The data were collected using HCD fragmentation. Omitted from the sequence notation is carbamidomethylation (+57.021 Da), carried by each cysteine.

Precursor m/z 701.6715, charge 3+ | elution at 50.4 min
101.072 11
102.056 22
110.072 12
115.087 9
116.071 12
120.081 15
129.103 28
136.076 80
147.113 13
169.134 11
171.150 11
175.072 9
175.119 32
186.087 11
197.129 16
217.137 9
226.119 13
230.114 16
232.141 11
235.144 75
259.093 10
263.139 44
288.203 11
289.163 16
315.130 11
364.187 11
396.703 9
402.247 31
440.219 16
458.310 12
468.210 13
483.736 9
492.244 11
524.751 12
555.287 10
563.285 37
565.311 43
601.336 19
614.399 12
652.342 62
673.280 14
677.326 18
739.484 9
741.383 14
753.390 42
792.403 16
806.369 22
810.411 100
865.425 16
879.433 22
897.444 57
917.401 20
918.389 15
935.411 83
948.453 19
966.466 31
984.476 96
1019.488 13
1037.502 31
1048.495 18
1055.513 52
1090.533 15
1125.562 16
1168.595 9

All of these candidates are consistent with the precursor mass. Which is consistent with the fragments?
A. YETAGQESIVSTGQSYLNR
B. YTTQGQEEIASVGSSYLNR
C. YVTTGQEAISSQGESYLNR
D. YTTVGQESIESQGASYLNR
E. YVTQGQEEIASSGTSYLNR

Answer: E

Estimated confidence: confident
Explained peaks: 810.411: y7+; 984.476: y9+; 935.411: b8+; 136.076: immonium Y; 235.144: a2+; 652.342: y5+; 897.444: y8+; 1055.513: y10+; 263.139: b2+; 565.311: y4+; 753.390: y6+; 175.119: y1+; 966.466: y9-H2O+; 1037.502: y10-H2O+; 402.247: y3+; 879.433: y8-H2O+; 806.369: b7+; 102.056: immonium E; 917.401: b8-H2O+; 1048.495: b9+; 677.326: b6+; 230.114: internal TQ; 440.219: y8-H2O++; 792.403: y7-H2O+; 289.163: y2+; 918.389: b8-NH3+; 492.244: b4+; 364.187: b3+; 101.072: immonium Q; 186.087: internal QG; 315.130: internal GQE; 259.093: internal EE; 1168.595: y11+; 396.703: y7-H2O++; 175.072: internal SS; 483.736: y9-H2O++